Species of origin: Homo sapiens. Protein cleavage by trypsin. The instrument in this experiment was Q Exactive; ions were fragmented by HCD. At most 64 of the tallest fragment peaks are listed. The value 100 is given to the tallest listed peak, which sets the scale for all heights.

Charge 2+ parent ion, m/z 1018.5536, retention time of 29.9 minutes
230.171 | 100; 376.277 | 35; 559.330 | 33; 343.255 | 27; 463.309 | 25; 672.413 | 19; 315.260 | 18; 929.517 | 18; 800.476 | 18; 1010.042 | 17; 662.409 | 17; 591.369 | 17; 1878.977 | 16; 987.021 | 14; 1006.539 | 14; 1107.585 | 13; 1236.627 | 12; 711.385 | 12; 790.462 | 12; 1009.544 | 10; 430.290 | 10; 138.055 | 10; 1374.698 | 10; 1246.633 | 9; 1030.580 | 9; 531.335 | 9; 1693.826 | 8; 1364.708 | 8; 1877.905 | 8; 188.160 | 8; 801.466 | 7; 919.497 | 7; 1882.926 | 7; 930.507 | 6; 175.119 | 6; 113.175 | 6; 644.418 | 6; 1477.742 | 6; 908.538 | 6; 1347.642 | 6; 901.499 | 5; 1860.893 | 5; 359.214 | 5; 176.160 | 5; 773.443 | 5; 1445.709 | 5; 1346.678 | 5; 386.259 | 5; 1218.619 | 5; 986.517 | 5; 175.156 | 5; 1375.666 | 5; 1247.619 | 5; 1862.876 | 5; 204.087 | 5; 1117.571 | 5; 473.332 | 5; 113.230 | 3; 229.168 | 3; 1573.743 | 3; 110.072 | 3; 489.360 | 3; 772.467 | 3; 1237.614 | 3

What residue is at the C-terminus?
Lysine (K)

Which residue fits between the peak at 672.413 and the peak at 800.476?
The distance between the peaks is 128.063, which fits the residue mass of glutamine (Q), 128.059.

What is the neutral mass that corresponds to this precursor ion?
With 1.00728 as the proton mass, (m/z − 1.00728) × 2 = 2035.093 Da.

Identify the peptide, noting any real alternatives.
[+229.1629]-LSELQETSEQAQSK[+229.1629], firm, 99%

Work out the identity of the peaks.
230.17 (intact tag) | 315.26 (a1) | 343.26 (b1) | 376.28 (y1) | 430.29 (b2) | 463.31 (y2) | 531.34 (a3) | 559.33 (b3) | 591.37 (y3) | 644.42 (a4) | 662.41 (y4) | 672.41 (b4) | 772.47 (y5-H2O) | 773.44 (y5-NH3) | 790.46 (y5) | 800.48 (b5) | 901.50 (y6-H2O) | 919.50 (y6) | 929.52 (b6) | 1006.54 (y7) | 1009.54 (parent-H2O(2+)) | 1010.04 (parent-NH3(2+)) | 1030.58 (b7) | 1107.59 (y8) | 1218.62 (y9-H2O) | 1236.63 (y9) | 1246.63 (b9) | 1346.68 (y10-H2O) | 1347.64 (y10-NH3) | 1364.71 (y10) | 1374.70 (b10) | 1693.83 (y13)

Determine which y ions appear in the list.
y1, y2, y3, y4, y5, y6, y7, y8, y9, y10 and y13.

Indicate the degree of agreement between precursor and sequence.
A theoretical m/z of 1018.5492 puts the error at +4.3 ppm.